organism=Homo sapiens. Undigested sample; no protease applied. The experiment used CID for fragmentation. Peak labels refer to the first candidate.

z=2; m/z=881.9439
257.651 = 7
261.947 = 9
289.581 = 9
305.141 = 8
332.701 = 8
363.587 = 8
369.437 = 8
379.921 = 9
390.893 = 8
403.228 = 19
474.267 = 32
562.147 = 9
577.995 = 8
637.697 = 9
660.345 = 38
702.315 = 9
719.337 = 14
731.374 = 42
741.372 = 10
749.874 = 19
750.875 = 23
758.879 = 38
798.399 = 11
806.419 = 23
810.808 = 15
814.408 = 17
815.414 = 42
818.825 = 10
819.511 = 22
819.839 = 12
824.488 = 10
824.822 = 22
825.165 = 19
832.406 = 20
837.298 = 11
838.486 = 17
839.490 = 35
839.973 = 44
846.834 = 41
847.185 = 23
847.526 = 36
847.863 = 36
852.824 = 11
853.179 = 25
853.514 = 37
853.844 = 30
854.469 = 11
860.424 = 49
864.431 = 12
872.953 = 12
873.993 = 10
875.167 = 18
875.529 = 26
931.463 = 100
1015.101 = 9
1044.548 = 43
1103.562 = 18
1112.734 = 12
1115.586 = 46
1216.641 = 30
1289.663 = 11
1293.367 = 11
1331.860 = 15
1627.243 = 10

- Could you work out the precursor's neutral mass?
  Result 1761.873 Da; calc: (m/z − 1.00728) × 2.

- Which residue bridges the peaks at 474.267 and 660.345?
  Peak-to-peak difference 186.078; matches tryptophan (W), residue mass 186.079.

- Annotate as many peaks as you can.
  * 403.228 = y3 +RLD
* 474.267 = y4 +A
* 660.345 = y5 +W
* 731.374 = y6 +A
* 860.424 = y7 +E
* 931.463 = y8 +A
* 1044.548 = y9 +I
* 1115.586 = y10 +A
* 1216.641 = y11 +T
* 719.337 = b7
* 758.879 = b14 2+
* 815.414 = b15 2+ +L
* 750.875 = y14-H2O 2+
* 702.315 = b7-NH3
* 814.408 = b8-H2O
* 749.874 = b14-H2O 2+
* 806.419 = b15-H2O 2+

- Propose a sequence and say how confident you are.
  MLSNTTAIAEAWARLD [near certain, 99%]

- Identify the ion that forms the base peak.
  Peak m/z 931.463 -> y8: the last 8 residues (AEAWARLD), charge 1+.